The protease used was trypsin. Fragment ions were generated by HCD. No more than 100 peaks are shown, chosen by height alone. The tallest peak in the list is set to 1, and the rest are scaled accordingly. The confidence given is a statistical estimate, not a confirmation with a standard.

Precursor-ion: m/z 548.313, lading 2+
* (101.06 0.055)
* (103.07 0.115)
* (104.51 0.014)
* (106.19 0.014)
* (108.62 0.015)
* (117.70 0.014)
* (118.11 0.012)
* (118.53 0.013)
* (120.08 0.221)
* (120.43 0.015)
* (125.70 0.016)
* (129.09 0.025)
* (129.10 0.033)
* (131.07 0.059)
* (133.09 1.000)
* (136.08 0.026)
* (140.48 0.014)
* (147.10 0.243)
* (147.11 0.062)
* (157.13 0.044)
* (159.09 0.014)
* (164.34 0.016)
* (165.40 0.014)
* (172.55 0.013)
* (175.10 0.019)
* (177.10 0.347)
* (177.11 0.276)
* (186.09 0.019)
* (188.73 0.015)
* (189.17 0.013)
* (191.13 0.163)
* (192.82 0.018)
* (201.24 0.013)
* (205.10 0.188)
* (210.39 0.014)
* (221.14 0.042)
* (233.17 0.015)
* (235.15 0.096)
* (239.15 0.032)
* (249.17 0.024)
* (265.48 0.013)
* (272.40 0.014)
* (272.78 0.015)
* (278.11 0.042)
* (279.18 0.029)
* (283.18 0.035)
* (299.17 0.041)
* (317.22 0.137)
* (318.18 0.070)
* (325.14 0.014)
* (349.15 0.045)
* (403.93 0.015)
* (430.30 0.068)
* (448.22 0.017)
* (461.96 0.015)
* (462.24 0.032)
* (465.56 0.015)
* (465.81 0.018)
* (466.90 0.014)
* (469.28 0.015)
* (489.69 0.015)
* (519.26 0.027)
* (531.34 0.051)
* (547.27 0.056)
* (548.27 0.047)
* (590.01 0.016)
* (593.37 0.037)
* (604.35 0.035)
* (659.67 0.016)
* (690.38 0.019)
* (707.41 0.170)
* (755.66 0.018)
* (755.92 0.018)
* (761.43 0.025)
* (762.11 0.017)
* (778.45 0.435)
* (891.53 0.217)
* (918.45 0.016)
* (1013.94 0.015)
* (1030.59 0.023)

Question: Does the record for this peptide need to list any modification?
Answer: No reportable modification.

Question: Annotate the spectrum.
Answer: 147.11: y1 +K, 317.22: y3 +GL, 430.30: y4 +I, 593.37: y5 +Y, 707.41: y6 +N, 778.45: y7 +A, 891.53: y8 +L, 205.10: b2 +GF, 318.18: b3 +L, 129.10: y1-18, 690.38: y6-17, 177.10: a2, 299.17: internal LAN, 349.15: internal ANY, 448.22: internal NYIG, 462.24: internal LANY, 120.08: imm F, 136.08: imm Y

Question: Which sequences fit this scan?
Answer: GFLANYIGLK (almost certain, 99%)

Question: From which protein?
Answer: Fibrocystin-L (PKHD1L1, Q86WI1), residues 752 to 761.

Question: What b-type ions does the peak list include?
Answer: b2 and b3.

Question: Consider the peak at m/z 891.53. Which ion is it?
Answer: Identity of m/z 891.53: y8 - the last 8 residues (LANYIGLK), charge 1+.